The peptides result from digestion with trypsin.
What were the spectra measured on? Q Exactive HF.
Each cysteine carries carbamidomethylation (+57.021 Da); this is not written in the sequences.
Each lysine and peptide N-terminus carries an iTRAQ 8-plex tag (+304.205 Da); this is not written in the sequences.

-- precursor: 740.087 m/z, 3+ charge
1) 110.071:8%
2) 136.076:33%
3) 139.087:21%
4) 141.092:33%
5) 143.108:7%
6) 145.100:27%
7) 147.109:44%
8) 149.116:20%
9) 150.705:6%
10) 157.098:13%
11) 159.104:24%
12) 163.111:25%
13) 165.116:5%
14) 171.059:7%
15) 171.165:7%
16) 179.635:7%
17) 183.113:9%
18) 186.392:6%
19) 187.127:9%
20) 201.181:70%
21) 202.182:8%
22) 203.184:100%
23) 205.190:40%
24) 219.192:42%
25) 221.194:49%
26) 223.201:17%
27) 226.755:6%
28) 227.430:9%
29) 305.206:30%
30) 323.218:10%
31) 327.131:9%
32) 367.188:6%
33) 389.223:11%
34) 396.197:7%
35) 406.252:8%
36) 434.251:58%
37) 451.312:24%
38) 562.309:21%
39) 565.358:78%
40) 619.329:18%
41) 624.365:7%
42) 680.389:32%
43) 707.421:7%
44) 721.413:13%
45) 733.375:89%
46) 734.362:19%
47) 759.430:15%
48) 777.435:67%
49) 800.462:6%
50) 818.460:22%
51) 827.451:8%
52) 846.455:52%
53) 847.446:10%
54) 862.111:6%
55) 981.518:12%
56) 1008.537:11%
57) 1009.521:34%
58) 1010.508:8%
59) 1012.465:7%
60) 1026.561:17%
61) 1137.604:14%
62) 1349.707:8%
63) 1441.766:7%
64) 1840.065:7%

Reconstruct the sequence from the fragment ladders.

The precursor at m/z 740.087, charge 3+, has a neutral mass of 2217.239 Da.

y ladder, read from the C-terminal end, beginning with water plus a proton (19.018):
y1 451.312: +432.294 = K(+304.21)
y2 565.358: +114.046 = N
y3 680.389: +115.031 = perhaps D
y4 777.435: +97.046 = P
Delta (MH+ - last y): 1440.81 = unidentified residues

b series (read from the N-terminus; start 1.007, a proton):
b1 434.251: +433.244 = E with the terminal +304.21
b2 562.309: +128.058 = Q
b3 619.329: +57.020 = G
b4 733.375: +114.046 = N
b5 846.455: +113.080 = L/I
b6 1009.521: +163.066 = Y

Across the two ladders, b 1009.521 to the complement of y 777.435: 432.30 = K(+304.21)

Combined: EQGNLYKP[115.031]NK. These steps give only the mass of each gap. L is written for L/I.

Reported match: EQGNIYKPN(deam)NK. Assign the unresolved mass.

115.031 Da is N(deam), whose residues add up to 115.027.
Peptide mass: 2217.252 Da (calculated).

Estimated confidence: 99%
Assignments: 733.375 is b4; 565.358 is y2; 777.435 is y4; 434.251 is b1; 846.455 is b5; 1009.521 is b6; 136.076 is imm. Y; 680.389 is y3; 451.312 is y1; 818.460 is a5; 562.309 is b2; 619.329 is b3; 721.413 is b7++; 981.518 is a6; 389.223 is y4++; 827.451 is b9++; 406.252 is a1; 800.462 is y8++